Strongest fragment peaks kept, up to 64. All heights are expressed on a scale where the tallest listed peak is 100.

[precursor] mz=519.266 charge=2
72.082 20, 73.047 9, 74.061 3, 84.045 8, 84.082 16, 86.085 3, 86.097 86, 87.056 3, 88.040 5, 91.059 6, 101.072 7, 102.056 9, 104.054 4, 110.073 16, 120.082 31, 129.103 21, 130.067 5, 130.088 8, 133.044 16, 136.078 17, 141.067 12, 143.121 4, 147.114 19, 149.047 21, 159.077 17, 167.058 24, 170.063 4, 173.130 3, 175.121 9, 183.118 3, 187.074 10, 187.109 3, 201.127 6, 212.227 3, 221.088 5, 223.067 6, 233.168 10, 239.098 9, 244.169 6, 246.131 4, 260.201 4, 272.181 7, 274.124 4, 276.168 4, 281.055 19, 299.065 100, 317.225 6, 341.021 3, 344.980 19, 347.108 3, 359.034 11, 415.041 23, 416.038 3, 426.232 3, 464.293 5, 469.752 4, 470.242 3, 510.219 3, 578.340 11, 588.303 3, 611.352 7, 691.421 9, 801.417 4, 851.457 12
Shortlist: {"GEC[Carbamidomethyl]LNFGIK": "very high"}
Modifications: carbamidomethylation on C3
Monoisotopic mass: 1036.5012 Da
Backbone bonds with an ion: 7 of 8
From protein: Zinc finger CCCH domain-containing protein 11A (ZC3H11A, O75152)
Organism: Homo sapiens
Residues the ladder does not order: G1-E2
Ion assignments: 86.097 is L/I immonium | 120.082 is F immonium | 129.103 is y1-H2O | 147.114 is y1 | 159.077 is a2 | 84.082 is K-NH3 immonium | 133.044 is C(cam) immonium | 851.457 is y7 | 578.340 is y5 | 187.074 is b2 | 102.056 is E immonium | 691.421 is y6 | 130.088 is y1-NH3 | 84.045 is E-H2O immonium | 317.225 is y3 | 464.293 is y4 | 260.201 is y2 | 426.232 is y7++ | 347.108 is b3 | 87.056 is N immonium

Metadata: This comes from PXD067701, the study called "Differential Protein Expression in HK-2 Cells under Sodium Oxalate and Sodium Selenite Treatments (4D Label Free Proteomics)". The sample was prepared from Homo sapiens. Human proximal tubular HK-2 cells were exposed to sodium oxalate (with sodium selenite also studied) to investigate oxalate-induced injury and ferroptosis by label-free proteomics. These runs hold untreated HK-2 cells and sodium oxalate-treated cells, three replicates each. Experimental condition: strain: HK-2; material: cells. The proteins were cleaved with trypsin. Fragment spectra were generated by HCD and measured on Q Exactive.